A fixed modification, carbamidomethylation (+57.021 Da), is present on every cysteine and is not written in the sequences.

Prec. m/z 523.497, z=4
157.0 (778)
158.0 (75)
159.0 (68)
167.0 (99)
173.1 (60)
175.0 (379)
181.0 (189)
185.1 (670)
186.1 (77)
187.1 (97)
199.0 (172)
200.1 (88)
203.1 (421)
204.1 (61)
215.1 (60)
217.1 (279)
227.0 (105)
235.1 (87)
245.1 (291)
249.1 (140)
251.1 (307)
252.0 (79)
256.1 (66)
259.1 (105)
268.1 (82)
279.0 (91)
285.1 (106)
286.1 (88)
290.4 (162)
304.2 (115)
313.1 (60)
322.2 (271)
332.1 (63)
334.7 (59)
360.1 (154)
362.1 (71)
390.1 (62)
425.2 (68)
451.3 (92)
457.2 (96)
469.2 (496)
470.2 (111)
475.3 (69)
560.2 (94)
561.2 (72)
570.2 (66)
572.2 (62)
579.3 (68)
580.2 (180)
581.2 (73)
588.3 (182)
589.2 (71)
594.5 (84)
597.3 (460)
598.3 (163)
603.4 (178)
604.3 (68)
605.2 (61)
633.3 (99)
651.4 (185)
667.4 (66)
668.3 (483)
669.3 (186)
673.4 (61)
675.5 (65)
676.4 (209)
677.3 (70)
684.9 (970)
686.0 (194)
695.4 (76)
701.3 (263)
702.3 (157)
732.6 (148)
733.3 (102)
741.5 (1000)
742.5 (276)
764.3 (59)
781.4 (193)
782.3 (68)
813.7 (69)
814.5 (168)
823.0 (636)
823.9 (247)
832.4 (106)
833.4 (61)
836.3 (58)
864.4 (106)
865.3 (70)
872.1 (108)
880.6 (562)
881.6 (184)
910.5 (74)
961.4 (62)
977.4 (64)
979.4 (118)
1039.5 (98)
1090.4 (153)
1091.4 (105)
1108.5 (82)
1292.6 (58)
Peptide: SDEDYLYR(+10.01)EELAQFHR(+10.01) (99%)
Formula: C79[13C]12H131N17[15N]8O31; Theoretical neutral mass: 2089.9608 Da; Explained intensity: 50%; Protein's organism: Homo sapiens; Precursor neutral mass: 2089.959 Da; Order taken from the database: S1-D2
Explained peaks:
175.0  a2
185.1  y1
203.1  b2
235.1  y3²⁺
304.2  y2-H2O or a3
322.2  y2
332.1  b3
334.7  y5²⁺
451.3  y3-H2O
457.2  y10³⁺
469.2  y3
470.2  y3+i
579.3  y4-H2O
580.2  y4-NH3
581.2  y4-NH3+i
594.5  y9-H2O²⁺
597.3  y4
598.3  y4+i
603.4  y9²⁺
668.3  y5
669.3  y5+i
684.9  y10²⁺
741.5  y11²⁺
764.3  y6-NH3
781.4  y6
782.3  y6+i
823.0  y12²⁺
880.6  y13²⁺
910.5  y7
1039.5  y8
1292.6  b10-H2O

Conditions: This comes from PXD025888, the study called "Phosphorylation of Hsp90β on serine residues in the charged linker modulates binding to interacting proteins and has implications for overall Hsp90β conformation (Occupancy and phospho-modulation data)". The sample comes from Homo sapiens. These spectra were measured on Orbitrap Fusion. Fragment m/z values are accurate only to about 0.5.